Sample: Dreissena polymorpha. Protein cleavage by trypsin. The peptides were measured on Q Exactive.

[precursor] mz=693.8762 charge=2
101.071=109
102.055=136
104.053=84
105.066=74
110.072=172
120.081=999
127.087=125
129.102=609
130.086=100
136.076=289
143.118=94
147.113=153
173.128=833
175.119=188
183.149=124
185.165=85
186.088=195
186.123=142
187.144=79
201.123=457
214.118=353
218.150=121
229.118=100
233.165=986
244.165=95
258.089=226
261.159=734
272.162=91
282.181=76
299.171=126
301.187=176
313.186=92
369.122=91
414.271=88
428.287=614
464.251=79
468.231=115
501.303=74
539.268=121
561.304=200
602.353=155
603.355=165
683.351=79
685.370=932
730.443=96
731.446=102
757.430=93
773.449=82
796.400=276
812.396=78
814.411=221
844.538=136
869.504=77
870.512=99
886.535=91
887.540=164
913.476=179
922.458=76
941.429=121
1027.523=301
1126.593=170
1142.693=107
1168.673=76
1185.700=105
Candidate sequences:
  FLVNVEPC(cam)PLAK, almost certain
Formula: C64H103N15O17S; Calculated mass: 1385.7377 Da; Precursor mass error: +0.1 ppm; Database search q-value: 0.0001; Species: Dreissena polymorpha; Measured neutral mass: 1385.738 Da; Residues the ladder does not order: F1-L2, P7-C8, P9-L10
Interpreted peaks: 120.081 [F immonium] | 233.165 [a2] | 685.370 [y6] | 261.159 [b2] | 428.287 [y4] | 129.102 [y1-H2O] | 201.123 [y2-NH3] | 214.118 [VN internal] | 1027.523 [y9] | 796.400 [y7-H2O] | 258.089 [PC(cam) internal] | 814.411 [y7] | 913.476 [y8] | 1126.593 [y10] | 147.113 [y1] | 186.123 [VN-CO internal] | 102.055 [E immonium] | 539.268 [PC(cam)PLA internal] | 218.150 [y2] | 468.231 [PC(cam)PL internal] | 229.118 [VE internal] | 130.086 [y1-NH3] | 313.186 [VNV internal] | 282.181 [PLA internal]